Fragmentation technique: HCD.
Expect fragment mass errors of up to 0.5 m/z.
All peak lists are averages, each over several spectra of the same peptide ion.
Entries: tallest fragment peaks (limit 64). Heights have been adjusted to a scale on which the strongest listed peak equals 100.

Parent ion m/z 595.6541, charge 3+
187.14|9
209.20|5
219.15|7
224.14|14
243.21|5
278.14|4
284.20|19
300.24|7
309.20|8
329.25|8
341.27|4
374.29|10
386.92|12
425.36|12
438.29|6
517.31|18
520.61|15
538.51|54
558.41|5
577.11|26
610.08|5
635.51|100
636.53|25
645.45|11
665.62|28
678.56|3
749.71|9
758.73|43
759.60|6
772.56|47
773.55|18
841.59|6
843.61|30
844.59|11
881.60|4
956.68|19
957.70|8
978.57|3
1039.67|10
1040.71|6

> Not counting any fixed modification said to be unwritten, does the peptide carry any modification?
Yes. Mods: oxidation on M8.

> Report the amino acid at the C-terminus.
That is arginine (R).

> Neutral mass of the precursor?
M = (m/z − 1.00728) × 3 = 1783.940 Da.

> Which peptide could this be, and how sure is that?
DGPGELLM(ox)LAHPLHLR
ID confidence: 99%

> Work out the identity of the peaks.
y3 (425.36); y4 (538.51); y5 (635.51); y6 (772.56); y6++ (386.92); y7 (843.61); y8 (956.68); y11++ (665.62); y13++ (758.73); b4-H2O (309.20); b5-H2O (438.29); b14++ or y13-H2O++ (749.71); y5 isotope (636.53); y6 isotope (773.55); y7 isotope (844.59); y8 isotope (957.70)

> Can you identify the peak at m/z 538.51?
Ion: y4. m/z: 538.51. Corresponds to the last 4 residues (LHLR), charge 1+.

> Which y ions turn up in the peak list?
y3, y4, y5, y6, y7, y8, y11 and y13.